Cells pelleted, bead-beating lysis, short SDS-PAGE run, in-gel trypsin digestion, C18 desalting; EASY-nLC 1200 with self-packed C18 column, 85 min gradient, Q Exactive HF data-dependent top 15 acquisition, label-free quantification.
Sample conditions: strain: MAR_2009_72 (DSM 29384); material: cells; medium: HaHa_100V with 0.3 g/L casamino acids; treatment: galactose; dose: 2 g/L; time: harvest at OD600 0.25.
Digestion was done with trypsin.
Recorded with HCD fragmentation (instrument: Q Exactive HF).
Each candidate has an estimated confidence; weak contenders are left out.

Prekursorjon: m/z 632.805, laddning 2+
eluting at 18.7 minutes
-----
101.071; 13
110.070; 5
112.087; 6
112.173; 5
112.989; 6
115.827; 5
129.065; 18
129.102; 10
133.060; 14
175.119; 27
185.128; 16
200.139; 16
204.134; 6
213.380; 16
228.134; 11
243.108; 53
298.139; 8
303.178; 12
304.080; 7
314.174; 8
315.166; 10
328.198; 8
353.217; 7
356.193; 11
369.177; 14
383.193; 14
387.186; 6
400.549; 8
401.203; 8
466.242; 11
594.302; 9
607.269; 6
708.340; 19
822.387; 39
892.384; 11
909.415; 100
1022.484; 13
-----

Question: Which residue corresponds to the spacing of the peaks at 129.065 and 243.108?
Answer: Gap of 114.043 observed, consistent with residue mass 114.043 for asparagine (N).

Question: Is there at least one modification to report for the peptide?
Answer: No modifications to list.

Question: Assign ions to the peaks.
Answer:
ion	m/z
y1 +R	175.119
y2 +Q	303.178
y3 +Y	466.242
y4 +Q	594.302
y5 +N	708.340
y6 +N	822.387
y7 +S	909.415
b2 +GA	129.065
b3 +N	243.108
b4 +L	356.193
y7-NH3	892.384
a2	101.071
a4	328.198
int. NL-CO	200.139
int. NL	228.134
int. NLS	315.166
imm(R-NH3)	112.087

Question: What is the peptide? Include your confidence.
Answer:
#1 GANLSNNQYQR: 99%

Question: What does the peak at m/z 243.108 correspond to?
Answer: m/z 243.108 is labelled b3, which refers to the first 3 residues (GAN), charge 1+.

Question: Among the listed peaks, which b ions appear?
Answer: b2, b3 and b4.